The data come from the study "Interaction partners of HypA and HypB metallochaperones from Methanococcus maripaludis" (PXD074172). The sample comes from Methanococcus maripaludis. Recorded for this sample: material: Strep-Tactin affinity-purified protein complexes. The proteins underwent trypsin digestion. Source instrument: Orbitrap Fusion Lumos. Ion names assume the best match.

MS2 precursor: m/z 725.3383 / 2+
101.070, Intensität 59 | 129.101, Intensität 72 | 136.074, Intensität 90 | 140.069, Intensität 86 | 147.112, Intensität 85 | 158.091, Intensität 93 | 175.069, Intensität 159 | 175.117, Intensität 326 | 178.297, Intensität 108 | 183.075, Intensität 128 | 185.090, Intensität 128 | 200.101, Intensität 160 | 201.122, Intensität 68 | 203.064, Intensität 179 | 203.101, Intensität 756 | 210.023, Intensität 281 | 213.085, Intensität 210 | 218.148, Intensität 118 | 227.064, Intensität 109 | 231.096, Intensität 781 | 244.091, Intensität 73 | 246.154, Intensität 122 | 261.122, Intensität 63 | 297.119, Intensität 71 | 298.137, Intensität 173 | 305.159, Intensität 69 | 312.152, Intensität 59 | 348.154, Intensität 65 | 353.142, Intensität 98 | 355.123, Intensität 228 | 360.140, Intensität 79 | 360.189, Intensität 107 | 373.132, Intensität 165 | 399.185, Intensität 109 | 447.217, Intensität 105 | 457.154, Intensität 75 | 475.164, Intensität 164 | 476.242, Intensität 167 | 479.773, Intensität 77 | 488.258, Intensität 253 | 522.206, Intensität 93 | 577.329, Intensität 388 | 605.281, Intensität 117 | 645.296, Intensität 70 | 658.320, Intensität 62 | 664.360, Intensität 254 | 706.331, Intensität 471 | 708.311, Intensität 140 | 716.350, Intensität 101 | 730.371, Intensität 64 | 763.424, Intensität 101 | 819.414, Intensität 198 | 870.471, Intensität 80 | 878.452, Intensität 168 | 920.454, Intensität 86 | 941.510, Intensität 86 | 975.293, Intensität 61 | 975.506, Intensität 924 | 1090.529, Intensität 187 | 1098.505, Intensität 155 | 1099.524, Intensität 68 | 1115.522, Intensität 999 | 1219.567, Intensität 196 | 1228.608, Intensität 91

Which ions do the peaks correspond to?
y1 (147.112); y2 (218.148); y5 (577.329); y6 (664.360); y7 (763.424); y8 (878.452); y9 (975.506); y9++ (488.258); y10 (1090.529); y11 (1219.567); b2 (231.096); b3 (360.140); b4 (475.164); y1-H2O (129.101); y2-NH3 (201.122); b2-H2O (213.085); b4-H2O (457.154); a2 (203.101); internal-SP (185.090); internal-PY (261.122); internal-PDV (312.152); internal-SPY (348.154); internal-PYV (360.189); internal-PDVS (399.185); internal-VSPY (447.217); imm Y (136.074)

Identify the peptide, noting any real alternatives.
TEEDPDVSPYVAK (very high)